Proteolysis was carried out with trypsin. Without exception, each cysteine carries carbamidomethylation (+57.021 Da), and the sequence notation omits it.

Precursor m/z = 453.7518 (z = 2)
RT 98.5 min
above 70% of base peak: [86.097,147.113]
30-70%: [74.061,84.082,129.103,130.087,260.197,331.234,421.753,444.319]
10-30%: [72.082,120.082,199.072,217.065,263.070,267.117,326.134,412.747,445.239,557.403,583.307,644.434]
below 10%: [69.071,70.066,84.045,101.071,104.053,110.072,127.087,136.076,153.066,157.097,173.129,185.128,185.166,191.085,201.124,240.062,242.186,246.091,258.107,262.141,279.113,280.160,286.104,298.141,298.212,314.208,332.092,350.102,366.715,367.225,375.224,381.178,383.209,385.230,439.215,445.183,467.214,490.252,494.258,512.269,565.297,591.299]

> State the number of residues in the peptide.
The peptide is 8 residues long.

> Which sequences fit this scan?
M[Oxidation]DSLLALK (firm)

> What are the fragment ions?
86.097 imm L/I; 147.113 y1; 129.103 y1-H2O; 130.087 y1-NH3; 421.753 precursor-CH4SO++; 84.082 imm K-NH3; 331.234 y3; 260.197 y2; 444.319 y4; 263.070 b2; 199.072 b2-CH4SO; 445.239 precursor-NH3++; 557.403 y5; 644.434 y6; 583.307 b6-CH4SO; 350.102 b3; 104.053 imm M; 286.104 b3-CH4SO; 173.129 int(SL-CO); 298.212 int(LLA); 332.092 b3-H2O; 185.128 int(LA); 201.124 int(SL); 512.269 b5-CH4SO; 314.208 y3-NH3; 242.186 y2-H2O